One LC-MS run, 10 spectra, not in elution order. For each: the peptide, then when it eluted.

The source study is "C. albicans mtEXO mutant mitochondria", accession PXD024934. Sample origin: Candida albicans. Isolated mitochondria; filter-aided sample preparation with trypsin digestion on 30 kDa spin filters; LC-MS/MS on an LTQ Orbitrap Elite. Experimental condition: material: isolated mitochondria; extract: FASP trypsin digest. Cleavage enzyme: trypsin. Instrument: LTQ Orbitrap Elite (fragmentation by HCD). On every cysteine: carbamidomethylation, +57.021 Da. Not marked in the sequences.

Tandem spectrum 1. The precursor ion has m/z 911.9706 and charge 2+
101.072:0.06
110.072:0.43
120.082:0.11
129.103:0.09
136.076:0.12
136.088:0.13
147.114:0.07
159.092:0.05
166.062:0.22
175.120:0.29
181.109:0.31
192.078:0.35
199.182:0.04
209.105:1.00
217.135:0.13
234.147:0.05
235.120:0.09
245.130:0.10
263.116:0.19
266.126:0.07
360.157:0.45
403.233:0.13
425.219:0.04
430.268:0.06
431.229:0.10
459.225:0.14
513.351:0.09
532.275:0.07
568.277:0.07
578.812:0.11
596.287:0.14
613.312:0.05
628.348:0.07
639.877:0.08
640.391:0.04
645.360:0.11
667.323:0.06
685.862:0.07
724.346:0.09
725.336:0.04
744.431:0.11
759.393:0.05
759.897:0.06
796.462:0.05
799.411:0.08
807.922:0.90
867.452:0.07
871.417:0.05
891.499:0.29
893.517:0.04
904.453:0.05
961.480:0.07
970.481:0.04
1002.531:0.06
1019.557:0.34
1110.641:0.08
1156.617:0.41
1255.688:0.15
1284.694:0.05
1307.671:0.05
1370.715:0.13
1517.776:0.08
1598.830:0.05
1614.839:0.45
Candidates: {"AHPFDVHQFVLEVER": 0.99}
Annotated peaks: y1+ (175.120) | y3+ (403.233) | y4+ (532.275) | y5+ (645.360) | y6+ (744.431) | y7+ (891.499) | y8+ (1019.557) | y9+ (1156.617) | y9++ (578.812) | y10+ (1255.688) | y10++ (628.348) | y11+ (1370.715) | y11++ (685.862) | y12+ (1517.776) | y12++ (759.393) | y13+ (1614.839) | y13++ (807.922) | b2+ (209.105) | b6+ (667.323) | y8-NH3+ (1002.531) | y13-NH3++ (799.411) | y14-H2O++ (867.452) | a2+ (181.109) | internal-PF-CO (217.135) | internal-HP (235.120) | internal-PF (245.130) | internal-HQ (266.126) | internal-PFD (360.157) | internal-PFDV (459.225) | internal-PFDVH (596.287) | internal-PFDVHQ (724.346) | immonium Q (101.072) | immonium H (110.072) | immonium F (120.082) | y12++ iso1 (759.897)
Eluted at 108.0 min

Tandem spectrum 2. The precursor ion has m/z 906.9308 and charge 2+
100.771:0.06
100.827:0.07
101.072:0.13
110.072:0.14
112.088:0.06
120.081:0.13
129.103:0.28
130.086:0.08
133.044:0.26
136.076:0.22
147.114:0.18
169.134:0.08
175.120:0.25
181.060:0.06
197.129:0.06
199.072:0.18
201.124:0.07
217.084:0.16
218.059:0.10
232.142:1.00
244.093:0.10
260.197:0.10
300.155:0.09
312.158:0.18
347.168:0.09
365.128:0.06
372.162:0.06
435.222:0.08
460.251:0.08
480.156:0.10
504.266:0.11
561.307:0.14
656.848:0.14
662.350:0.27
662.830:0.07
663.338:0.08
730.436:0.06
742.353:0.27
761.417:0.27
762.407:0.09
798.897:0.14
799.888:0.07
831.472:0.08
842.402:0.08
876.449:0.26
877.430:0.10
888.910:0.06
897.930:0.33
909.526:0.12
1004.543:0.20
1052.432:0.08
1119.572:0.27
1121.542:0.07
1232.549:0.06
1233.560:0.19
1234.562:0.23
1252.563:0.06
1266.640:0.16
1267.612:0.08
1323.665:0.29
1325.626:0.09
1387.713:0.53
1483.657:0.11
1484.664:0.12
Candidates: {"ESLCGFDKDVTTLDGR": 0.99}
Annotated peaks: y1+ (175.120) | y2+ (232.142) | y3+ (347.168) | y4+ (460.251) | y5+ (561.307) | y6+ (662.350) | y7+ (761.417) | y8+ (876.449) | y9+ (1004.543) | y10+ (1119.572) | y11+ (1266.640) | y12+ (1323.665) | y13++ (742.353) | y14++ (798.897) | y15++ (842.402) | b2+ (217.084) | b9+ (1052.432) | b11+ (1252.563) | b2-H2O+ (199.072) | b3-H2O+ (312.158) | b11-H2O+ (1234.562) | precursor-H2O++ (897.930) | internal-SL (201.124) | internal-CG (218.059) | internal-CGF (365.128) | internal-CGFD (480.156) | immonium R-NH3 (112.088) | immonium F (120.081) | immonium C(cam) (133.044)
Eluted at 82.3 min

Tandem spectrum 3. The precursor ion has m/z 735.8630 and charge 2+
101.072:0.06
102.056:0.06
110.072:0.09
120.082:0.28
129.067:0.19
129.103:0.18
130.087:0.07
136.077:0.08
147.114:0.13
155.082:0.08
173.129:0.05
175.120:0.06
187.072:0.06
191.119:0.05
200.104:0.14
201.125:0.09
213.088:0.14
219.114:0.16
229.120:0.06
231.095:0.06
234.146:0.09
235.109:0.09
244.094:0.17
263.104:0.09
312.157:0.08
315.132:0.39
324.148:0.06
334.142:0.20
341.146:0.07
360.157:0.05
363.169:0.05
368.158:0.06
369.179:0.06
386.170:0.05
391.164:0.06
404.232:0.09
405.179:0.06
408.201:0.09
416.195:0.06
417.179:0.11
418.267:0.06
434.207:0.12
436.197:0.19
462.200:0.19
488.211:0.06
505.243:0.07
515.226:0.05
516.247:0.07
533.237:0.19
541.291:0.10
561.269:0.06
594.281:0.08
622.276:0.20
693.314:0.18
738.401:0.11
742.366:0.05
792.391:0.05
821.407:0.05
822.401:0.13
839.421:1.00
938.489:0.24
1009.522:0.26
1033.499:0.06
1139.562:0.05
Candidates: {"AGADFAVPSNHWAK": 0.99}
Annotated peaks: y1+ (147.114) | y3+ (404.232) | y4+ (541.291) | y6+ (742.366) | y7+ (839.421) | y8+ (938.489) | y9+ (1009.522) | b2+ (129.067) | b3+ (200.104) | b4+ (315.132) | b5+ (462.200) | b6+ (533.237) | y1-H2O+ (129.103) | y1-NH3+ (130.087) | y2-NH3+ (201.125) | y7-H2O+ (821.407) | y7-NH3+ (822.401) | y10-NH3+ (1139.562) | b6-H2O+ (515.226) | a2+ (101.072) | a5+ (434.207) | a6+ (505.243) | internal-AD (187.072) | internal-FA-CO (191.119) | internal-FA (219.114) | internal-DF-CO (235.109) | internal-GAD (244.094) | internal-DF (263.104) | internal-HW (324.148) | internal-ADF (334.142) | internal-GADF (391.164) | internal-ADFA (405.179) | internal-PSNH (436.197) | internal-PSNHW (622.276) | internal-PSNHWA (693.314) | immonium H (110.072) | immonium F (120.082)
Eluted at 65.6 min

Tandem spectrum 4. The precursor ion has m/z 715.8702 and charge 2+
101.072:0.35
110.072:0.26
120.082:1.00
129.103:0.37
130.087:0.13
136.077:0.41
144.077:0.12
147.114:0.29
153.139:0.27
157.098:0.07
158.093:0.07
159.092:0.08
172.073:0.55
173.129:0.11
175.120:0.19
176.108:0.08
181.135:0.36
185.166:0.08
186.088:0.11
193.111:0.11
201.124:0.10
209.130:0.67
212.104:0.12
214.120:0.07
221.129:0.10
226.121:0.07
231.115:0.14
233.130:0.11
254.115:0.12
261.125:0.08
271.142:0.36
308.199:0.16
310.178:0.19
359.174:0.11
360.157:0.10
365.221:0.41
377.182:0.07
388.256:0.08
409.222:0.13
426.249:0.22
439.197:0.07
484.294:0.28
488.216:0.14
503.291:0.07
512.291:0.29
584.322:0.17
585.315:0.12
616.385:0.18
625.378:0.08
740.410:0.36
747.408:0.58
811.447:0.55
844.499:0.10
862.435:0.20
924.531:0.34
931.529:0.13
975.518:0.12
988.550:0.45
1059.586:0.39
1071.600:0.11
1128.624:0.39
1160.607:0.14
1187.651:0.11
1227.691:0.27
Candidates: {"NGVNAIDPFDQIK": 0.99}
Annotated peaks: y1+ (147.114) | y3+ (388.256) | y4+ (503.291) | y6+ (747.408) | y7+ (862.435) | y8+ (975.518) | y10+ (1160.607) | b2+ (172.073) | b3+ (271.142) | y1-H2O+ (129.103) | y1-NH3+ (130.087) | b3-NH3+ (254.115) | b5-NH3+ (439.197) | a2+ (144.077) | internal-DPF (360.157) | internal-PFDQ (488.216) | immonium Q (101.072) | immonium F (120.082)
Eluted at 100.7 min

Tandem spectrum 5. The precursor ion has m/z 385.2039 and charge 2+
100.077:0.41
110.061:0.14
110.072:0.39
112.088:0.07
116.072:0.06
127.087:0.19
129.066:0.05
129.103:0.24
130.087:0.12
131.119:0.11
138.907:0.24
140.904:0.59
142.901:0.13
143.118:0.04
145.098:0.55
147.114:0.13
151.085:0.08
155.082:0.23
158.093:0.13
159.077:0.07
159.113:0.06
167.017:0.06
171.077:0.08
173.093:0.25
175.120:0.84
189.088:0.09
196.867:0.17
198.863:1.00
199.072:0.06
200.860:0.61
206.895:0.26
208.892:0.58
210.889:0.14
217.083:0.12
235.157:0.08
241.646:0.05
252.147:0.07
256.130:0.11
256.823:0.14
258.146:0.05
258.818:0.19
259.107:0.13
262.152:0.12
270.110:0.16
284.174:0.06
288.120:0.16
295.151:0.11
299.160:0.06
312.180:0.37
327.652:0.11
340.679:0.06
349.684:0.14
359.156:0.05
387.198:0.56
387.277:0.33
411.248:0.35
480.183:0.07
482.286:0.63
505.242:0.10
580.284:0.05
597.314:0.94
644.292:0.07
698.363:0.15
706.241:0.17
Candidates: {"ATDAVHR": 0.99}
Annotated peaks: y1+ (175.120) | y2+ (312.180) | y3+ (411.248) | y4+ (482.286) | y4++ (241.646) | y5+ (597.314) | y5++ (299.160) | y6+ (698.363) | y6++ (349.684) | b2+ (173.093) | b3+ (288.120) | b4+ (359.156) | y1-NH3+ (158.093) | y2-NH3+ (295.151) | y5-NH3+ (580.284) | y6-H2O++ (340.679) | b2-H2O+ (155.082) | b3-H2O+ (270.110) | a2+ (145.098) | internal-TD-CO (189.088) | internal-TD-H2O (199.072) | internal-TD (217.083) | immonium H (110.072) | immonium R-NH3 (112.088)
Eluted at 16.2 min

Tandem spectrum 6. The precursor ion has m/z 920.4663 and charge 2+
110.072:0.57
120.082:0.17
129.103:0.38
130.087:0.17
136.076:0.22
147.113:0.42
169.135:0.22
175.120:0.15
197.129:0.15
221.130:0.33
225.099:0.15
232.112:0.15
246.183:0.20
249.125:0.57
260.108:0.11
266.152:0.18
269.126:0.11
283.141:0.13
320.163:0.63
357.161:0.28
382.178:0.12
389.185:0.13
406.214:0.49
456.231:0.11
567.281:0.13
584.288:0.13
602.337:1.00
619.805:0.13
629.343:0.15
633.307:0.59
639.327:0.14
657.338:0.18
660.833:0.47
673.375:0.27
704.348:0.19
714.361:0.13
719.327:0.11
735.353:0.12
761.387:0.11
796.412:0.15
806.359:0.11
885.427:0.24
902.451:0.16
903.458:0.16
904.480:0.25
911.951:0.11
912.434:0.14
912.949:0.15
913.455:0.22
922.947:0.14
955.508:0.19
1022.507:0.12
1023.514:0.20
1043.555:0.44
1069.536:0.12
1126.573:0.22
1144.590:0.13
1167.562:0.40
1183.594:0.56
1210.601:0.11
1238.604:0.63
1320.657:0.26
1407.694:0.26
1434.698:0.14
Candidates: {"TFALSHGGGGPGQAPVCVK": 0.99}
Annotated peaks: y1+ (147.113) | y2+ (246.183) | y3+ (406.214) | y5+ (602.337) | y6+ (673.375) | y9+ (955.508) | y12+ (1126.573) | y13+ (1183.594) | y14+ (1320.657) | y14++ (660.833) | y15+ (1407.694) | y15++ (704.348) | y17++ (796.412) | b2+ (249.125) | b3+ (320.163) | b6+ (657.338) | b7+ (714.361) | b10+ (885.427) | b13+ (1167.562) | b13++ (584.288) | b14+ (1238.604) | b14++ (619.805) | y1-H2O+ (129.103) | y1-NH3+ (130.087) | y3-NH3+ (389.185) | b6-H2O+ (639.327) | a2+ (221.130) | a6+ (629.343) | a14+ (1210.601) | precursor-NH3++ (911.951) | internal-PV-CO (169.135) | internal-PV (197.129) | internal-SH (225.099) | internal-VC-CO (232.112) | internal-VC (260.108) | internal-GGGP (269.126) | internal-PGQ (283.141) | internal-PVC (357.161) | internal-PVCV (456.231) | immonium H (110.072) | immonium F (120.082)
Eluted at 60.4 min

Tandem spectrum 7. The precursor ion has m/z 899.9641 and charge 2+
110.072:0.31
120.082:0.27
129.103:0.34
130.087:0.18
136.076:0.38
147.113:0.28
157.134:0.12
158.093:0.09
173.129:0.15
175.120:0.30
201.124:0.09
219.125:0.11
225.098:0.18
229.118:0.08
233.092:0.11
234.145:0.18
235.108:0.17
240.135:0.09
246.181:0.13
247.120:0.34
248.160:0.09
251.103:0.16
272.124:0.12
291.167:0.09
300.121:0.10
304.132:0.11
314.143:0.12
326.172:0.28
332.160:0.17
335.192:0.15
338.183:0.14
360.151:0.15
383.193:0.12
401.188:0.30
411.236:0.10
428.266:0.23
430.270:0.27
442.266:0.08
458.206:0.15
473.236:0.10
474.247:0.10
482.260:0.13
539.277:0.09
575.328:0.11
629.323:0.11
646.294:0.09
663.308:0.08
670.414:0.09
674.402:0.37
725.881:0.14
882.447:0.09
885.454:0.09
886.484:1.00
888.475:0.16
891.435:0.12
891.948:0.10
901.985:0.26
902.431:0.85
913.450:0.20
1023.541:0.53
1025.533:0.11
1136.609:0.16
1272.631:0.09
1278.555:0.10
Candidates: {"YSVANQLHPDVFPGVR": 0.90}
Annotated peaks: y1+ (175.120) | y4+ (428.266) | y5+ (575.328) | y6+ (674.402) | y8+ (886.484) | y9+ (1023.541) | y10+ (1136.609) | b2+ (251.103) | b6+ (663.308) | b8+ (913.450) | y1-NH3+ (158.093) | y4-NH3+ (411.236) | b2-H2O+ (233.092) | b3-H2O+ (332.160) | b6-NH3+ (646.294) | a8+ (885.454) | precursor-NH3++ (891.435) | immonium H (110.072) | immonium F (120.082) | immonium Y (136.076)
Eluted at 87.8 min

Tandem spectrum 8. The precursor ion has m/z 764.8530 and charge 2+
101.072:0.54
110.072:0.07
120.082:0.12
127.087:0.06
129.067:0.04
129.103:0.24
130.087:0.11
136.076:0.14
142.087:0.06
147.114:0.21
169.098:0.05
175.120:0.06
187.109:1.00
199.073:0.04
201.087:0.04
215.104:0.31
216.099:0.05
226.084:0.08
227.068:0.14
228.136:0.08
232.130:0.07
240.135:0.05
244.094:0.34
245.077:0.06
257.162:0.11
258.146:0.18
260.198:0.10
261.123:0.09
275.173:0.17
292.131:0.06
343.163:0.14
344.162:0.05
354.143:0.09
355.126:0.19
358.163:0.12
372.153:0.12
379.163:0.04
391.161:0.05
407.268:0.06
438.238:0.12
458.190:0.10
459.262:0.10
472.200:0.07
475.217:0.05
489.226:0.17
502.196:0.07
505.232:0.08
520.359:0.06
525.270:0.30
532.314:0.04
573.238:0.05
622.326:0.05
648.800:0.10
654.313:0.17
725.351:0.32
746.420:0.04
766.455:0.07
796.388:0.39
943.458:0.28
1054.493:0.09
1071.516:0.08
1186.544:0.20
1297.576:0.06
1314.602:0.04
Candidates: {"DVQDQFAAESYQK": 0.99}
Annotated peaks: y1+ (147.114) | y2+ (275.173) | y3+ (438.238) | y4+ (525.270) | y5+ (654.313) | y6+ (725.351) | y7+ (796.388) | y8+ (943.458) | y9+ (1071.516) | y10+ (1186.544) | y11+ (1314.602) | b2+ (215.104) | b3+ (343.163) | b4+ (458.190) | y1-H2O+ (129.103) | y1-NH3+ (130.087) | y2-H2O+ (257.162) | y2-NH3+ (258.146) | y9-NH3+ (1054.493) | y11-NH3+ (1297.576) | y11-H2O++ (648.800) | a2+ (187.109) | internal-AE (201.087) | internal-QD-CO (216.099) | internal-VQ (228.136) | internal-QD (244.094) | internal-YQ (292.131) | internal-QDQ (372.153) | internal-SYQ (379.163) | internal-DQF (391.161) | immonium Q (101.072) | immonium F (120.082) | immonium Y (136.076)
Eluted at 64.7 min

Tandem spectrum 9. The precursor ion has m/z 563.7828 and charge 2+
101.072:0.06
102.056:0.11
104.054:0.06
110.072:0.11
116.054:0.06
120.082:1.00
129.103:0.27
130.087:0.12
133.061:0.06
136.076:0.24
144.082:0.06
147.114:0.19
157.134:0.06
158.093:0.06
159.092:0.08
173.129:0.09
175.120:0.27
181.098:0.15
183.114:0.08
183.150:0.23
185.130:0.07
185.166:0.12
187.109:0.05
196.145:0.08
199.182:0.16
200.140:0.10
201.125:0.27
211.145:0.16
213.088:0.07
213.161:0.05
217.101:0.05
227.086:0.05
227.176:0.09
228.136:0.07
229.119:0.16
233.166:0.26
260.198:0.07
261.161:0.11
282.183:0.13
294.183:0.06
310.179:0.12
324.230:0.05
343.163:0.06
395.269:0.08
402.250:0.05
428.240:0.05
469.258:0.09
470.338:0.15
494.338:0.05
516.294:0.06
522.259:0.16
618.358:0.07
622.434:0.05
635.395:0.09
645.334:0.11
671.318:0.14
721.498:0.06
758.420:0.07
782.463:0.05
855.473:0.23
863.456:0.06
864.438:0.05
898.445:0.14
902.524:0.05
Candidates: {"VENLSDFFR": 0.99}
Annotated peaks: y1+ (175.120) | y3+ (469.258) | y5+ (671.318) | y7+ (898.445) | b2+ (229.119) | b3+ (343.163) | y1-NH3+ (158.093) | a2+ (201.125) | immonium E (102.056) | immonium F (120.082)
Likely interfering peptide: VKPIAIVLPIENNLR [z=3] - y3+ (402.250) | y4+ (516.294) | b6+ (622.434) | y5+ (645.334) | b7+ (721.498) | y6+ (758.420) | y7+ (855.473)
Eluted at 112.1 min

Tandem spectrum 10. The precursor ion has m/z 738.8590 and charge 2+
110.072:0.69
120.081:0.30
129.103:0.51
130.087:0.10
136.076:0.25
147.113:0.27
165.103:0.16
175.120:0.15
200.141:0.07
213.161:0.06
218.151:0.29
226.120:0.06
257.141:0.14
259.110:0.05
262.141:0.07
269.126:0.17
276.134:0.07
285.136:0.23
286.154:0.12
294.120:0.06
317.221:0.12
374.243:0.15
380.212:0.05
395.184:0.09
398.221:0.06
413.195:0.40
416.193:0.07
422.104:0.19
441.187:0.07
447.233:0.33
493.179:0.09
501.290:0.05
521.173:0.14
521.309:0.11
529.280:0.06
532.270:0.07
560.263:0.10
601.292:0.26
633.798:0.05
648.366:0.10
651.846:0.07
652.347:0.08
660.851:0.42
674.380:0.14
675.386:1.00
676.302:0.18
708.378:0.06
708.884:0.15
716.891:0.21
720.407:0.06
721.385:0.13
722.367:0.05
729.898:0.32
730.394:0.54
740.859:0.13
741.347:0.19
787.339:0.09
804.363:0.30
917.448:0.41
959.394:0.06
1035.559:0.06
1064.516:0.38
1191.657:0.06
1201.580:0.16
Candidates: {"FQHFIQGGDTGNR": 0.99}
Annotated peaks: y1+ (175.120) | y4+ (447.233) | y7+ (676.302) | y8+ (804.363) | y9+ (917.448) | y10+ (1064.516) | y11+ (1201.580) | y11++ (601.292) | b2+ (276.134) | b3+ (413.195) | b4+ (560.263) | y8-NH3+ (787.339) | b2-NH3+ (259.110) | b3-H2O+ (395.184) | a4+ (532.270) | internal-HFI (398.221) | immonium H (110.072) | immonium F (120.081)
Eluted at 39.4 min